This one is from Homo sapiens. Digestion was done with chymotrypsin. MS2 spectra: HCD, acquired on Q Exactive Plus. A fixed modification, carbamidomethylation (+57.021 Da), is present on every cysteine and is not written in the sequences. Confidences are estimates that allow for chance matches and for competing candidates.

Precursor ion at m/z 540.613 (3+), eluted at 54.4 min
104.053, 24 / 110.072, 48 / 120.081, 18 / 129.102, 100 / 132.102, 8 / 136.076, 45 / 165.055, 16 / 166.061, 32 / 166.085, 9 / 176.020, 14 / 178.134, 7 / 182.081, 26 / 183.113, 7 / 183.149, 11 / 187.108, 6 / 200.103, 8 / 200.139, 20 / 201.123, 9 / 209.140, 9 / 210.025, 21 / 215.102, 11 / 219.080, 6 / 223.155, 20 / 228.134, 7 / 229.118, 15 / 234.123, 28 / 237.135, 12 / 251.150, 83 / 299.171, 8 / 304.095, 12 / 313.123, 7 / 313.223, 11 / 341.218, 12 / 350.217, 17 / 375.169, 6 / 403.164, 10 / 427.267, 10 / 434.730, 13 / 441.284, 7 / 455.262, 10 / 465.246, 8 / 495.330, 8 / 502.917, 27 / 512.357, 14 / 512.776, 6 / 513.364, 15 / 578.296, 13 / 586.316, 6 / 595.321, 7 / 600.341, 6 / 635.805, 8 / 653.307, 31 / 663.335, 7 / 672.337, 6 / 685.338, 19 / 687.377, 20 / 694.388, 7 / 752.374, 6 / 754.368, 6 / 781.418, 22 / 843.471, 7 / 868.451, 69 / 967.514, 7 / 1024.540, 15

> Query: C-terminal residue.
That is tyrosine (Y).

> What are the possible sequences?
#1 LHVDMGVSSVREKY: confident, 99%

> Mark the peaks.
{"251.15": "b2", "868.45": "y7", "110.07": "imm(H)", "136.08": "imm(Y)", "653.31": "b6", "502.92": "y13^3", "182.08": "y1", "104.05": "imm(M)", "781.42": "y6", "223.16": "a2", "685.34": "y12^2", "350.22": "b3", "1024.54": "y9", "434.73": "y7^2", "578.30": "y10^2", "237.14": "internal-HV", "304.10": "internal-DMG", "215.10": "internal-VD", "403.16": "internal-VDMG", "209.14": "internal-HV-CO", "635.81": "y11^2", "465.25": "b4", "694.39": "y5", "967.51": "y8", "595.32": "y4", "752.37": "b7", "187.11": "internal-VS", "512.78": "y9^2", "375.17": "internal-MGVS"}